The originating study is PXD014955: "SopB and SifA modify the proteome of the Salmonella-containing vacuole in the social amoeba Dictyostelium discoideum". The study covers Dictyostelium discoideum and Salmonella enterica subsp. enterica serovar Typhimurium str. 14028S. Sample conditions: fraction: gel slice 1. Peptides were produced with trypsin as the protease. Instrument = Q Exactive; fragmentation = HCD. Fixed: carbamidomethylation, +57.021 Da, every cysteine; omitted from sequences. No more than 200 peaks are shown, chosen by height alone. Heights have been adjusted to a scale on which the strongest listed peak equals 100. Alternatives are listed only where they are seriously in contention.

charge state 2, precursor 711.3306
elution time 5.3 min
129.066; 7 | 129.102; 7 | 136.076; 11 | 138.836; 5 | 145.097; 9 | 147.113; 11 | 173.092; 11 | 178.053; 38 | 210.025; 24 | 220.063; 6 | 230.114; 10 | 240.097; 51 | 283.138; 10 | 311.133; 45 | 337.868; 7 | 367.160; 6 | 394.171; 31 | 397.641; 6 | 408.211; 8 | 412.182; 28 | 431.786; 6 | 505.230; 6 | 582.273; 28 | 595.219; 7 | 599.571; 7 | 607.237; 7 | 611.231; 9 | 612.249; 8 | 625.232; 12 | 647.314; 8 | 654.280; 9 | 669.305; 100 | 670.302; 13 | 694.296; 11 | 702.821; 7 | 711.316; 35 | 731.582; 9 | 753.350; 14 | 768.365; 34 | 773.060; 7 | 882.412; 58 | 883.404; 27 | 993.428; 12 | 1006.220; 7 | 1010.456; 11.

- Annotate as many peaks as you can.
  147.113	y1 +K
408.211	y4 +SSS
582.273	y6 +SS
669.305	y7 +S
768.365	y8 +V
882.412	y9 +N
1010.456	y10 +Q
240.097	b2 +(-17.03)-QQ
311.133	b3 +A
412.182	b4 +T
654.280	b6 +QN
753.350	b7 +V
129.102	y1-H2O
993.428	y10-NH3
394.171	b4-H2O
283.138	a3
702.821	prec-NH3(2+)
145.097	AT-CO internal
173.092	AT internal
230.114	TQ internal
670.302	y7 isotope

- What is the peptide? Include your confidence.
  1. (-17.03)-QQATQNVSSSSSSK (confidence 0.99)

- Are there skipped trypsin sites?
  No missed sites.

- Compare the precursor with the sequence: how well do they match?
  The m/z calculates to 711.3288, so the error is +2.6 ppm.

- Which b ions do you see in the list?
  b2, b3, b4, b6 and b7.